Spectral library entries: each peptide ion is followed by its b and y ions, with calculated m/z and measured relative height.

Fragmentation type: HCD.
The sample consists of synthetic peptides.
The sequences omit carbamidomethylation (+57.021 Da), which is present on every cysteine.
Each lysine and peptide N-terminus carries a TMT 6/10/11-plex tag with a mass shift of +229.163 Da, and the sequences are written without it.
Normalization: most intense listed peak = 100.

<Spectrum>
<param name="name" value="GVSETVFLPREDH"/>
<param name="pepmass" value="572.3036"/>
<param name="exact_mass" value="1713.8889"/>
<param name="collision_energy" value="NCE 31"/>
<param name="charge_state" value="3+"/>
<mz>156.077 271.104 287.192 327.154 383.696 386.260 400.146 457.230 473.292 506.764 556.247 557.288 602.335 653.300 658.382 703.382 722.904 766.384 780.417 802.451 913.453 949.519 1012.521 1062.603 1113.569</mz>
<height>26 8 2 26 14 11 1 23 12 5 3 4 48 100 3 78 6 28 32 52 44 20 5 2 1</height>
<ann>"y1" "y2" "b1" "y5++" "y6++" "b2" "y3" "y7++" "b3" "y8++" "y4" "y9++" "b4" "y5" "b10++" "b5" "b11++" "y6" "b12++" "b6" "y7" "b7" "y8" "b8" "y9"</ann>
</Spectrum>

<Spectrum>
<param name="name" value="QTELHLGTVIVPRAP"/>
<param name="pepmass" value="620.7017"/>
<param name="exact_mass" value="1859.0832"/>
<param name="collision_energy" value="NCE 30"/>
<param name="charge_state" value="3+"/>
<mz>116.071 358.229 419.735 440.262 459.276 476.277 504.787 539.330 555.311 580.351 588.319 604.845 636.893 652.414 661.388 701.403 710.922 751.482 838.462 852.530 909.552 1022.636</mz>
<height>2 1 100 20 1 28 25 17 20 5 24 13 4 42 10 50 5 17 11 19 57 20</height>
<ann>"y1" "b1" "b5++" "y4" "b2" "b6++" "b7++" "y5" "b8++" "y11++" "b3" "b9++" "y12++" "y6" "b10++" "b4" "b11++" "y7" "b5" "y8" "y9" "y10"</ann>
</Spectrum>

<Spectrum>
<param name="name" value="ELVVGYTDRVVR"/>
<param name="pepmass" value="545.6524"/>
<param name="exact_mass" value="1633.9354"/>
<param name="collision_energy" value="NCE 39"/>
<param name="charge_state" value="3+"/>
<mz>175.119 265.182 274.187 322.696 359.213 373.256 454.751 472.297 483.262 529.357 532.796 571.365 582.330 631.851 638.872 670.434 681.385 727.455 730.919 745.432 890.518 908.495 965.516 1064.585 1106.593</mz>
<height>65 67 8 5 34 15 2 78 7 12 9 100 8 24 29 19 14 37 14 2 6 3 4 2 5</height>
<ann>"y1" "y4++" "y2" "y5++" "b1" "y3" "y7++" "b2" "y8++" "y4" "y9++" "b3" "y10++" "b9++" "y11++" "b4" "b10++" "b5" "b11++" "y6" "b6" "y7" "y8" "y9" "b8"</ann>
</Spectrum>

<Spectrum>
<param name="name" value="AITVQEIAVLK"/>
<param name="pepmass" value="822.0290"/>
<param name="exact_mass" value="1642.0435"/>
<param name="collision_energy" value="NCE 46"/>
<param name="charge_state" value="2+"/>
<mz>301.207 376.276 414.291 489.360 515.339 588.428 614.407 659.465 742.466 772.549 871.509 901.592 984.593 1029.651 1055.630</mz>
<height>100 47 58 30 65 11 28 12 29 4 38 2 9 2 7</height>
<ann>"b1" "y1" "b2" "y2" "b3" "y3" "b4" "y4" "b5" "y5" "b6" "y6" "b7" "y7" "b8"</ann>
</Spectrum>

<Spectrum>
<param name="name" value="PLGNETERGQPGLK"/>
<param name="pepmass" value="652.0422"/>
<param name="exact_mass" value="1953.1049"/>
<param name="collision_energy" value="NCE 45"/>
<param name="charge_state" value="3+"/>
<mz>322.221 327.223 376.276 440.307 492.811 497.328 546.381 557.333 563.806 592.317 607.856 611.371 643.434 656.346 672.378 729.399 733.383 740.414 757.910 771.493 814.452 828.514 841.462 970.504 1183.627 1214.705 1514.812 1578.844 1627.896</mz>
<height>5 5 63 29 9 20 36 3 4 2 6 33 100 5 4 3 3 32 6 2 6 17 15 17 3 2 4 2 4</height>
<ann>"y4++" "b1" "y1" "b2" "y7++" "b3" "y3" "y8++" "b8++" "b9++" "y9++" "b4" "y4" "b10++" "y10++" "y11++" "b12++" "b5" "y12++" "y5" "y13++" "y6" "b6" "b7" "b9" "y9" "y12" "b13" "y13"</ann>
</Spectrum>